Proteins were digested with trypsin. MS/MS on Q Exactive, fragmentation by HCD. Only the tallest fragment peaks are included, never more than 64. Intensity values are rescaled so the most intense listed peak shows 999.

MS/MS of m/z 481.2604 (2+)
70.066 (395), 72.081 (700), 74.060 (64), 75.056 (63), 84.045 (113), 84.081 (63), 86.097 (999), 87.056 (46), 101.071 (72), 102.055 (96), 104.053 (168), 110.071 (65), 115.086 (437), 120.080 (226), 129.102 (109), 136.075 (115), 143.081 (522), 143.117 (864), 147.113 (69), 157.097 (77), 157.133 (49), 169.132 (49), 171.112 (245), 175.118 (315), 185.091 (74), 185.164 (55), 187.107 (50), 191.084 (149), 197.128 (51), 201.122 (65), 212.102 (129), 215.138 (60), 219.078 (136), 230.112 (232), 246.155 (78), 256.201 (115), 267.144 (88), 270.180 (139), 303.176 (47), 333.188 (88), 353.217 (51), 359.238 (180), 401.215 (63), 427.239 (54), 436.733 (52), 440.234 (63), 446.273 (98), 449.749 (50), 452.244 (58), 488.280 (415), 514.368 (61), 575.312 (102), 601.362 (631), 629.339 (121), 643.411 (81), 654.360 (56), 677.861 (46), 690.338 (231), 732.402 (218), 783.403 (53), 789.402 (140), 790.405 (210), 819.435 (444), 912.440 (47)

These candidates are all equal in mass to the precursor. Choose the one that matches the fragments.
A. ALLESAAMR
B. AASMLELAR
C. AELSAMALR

Final answer: B, AASMLELAR.

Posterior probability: 99%
Fragment annotation:
immonium L/I	86.097
y5	601.362
b2	143.081
y7	819.435
a2	115.086
y4	488.280
y1	175.118
b3	230.112
y6	732.402
y3	359.238
immonium M	104.053
int(SM-CO)	191.084
int(SM)	219.078
b3-H2O	212.102
immonium E-H2O	84.045
immonium E	102.055
y2	246.155
y7-H2O^2	401.215
y8-H2O^2	436.733